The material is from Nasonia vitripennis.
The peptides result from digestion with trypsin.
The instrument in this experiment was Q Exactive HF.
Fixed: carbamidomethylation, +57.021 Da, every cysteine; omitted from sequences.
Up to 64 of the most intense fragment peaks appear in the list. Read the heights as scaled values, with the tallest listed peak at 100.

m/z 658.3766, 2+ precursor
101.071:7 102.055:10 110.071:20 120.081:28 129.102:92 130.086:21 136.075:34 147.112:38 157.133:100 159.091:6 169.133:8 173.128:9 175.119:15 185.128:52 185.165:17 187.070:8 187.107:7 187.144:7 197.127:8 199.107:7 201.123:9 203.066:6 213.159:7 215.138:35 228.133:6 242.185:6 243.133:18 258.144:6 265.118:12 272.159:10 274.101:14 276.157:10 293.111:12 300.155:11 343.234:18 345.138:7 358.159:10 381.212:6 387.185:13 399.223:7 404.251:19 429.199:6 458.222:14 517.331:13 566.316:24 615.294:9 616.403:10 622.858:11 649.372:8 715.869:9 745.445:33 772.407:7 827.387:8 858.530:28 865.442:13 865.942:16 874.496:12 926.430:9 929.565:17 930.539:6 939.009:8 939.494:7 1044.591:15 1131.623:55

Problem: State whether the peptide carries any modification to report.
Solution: No modification to report.

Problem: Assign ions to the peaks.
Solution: E immonium 102.055, y1-18 129.102, y1-17 130.086, y1 147.112, a2 157.133, internal LS-28 173.128, b2 185.128, internal VI-28 185.165, internal DA 187.070, internal LS 201.123, internal SD 203.066, internal VI 213.159, internal IE-28 215.138, internal IK 242.185, internal IE 243.133, y2-18 258.144, b3 272.159, internal SDA 274.101, y2 276.157, internal DAI 300.155, b4 387.185, y3 404.251, internal DAIE 429.199, b5 458.222, y4 517.331, y10^2+ 566.316, y5 616.403, y11^2+ 622.858, parent-18^2+ 649.372, y6 745.445, y7 858.530, y8 929.565, y9 1044.591, y10 1131.623

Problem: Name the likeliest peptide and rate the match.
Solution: ALSDAIEVIKEK (99%)

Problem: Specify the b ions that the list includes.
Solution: b2, b3, b4 and b5.

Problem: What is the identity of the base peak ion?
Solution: The ion at m/z 157.133 is a2, corresponding to the first 2 residues (AL), charge 1+, minus CO.

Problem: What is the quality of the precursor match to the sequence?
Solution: Computed m/z 658.3770, giving -0.6 ppm error.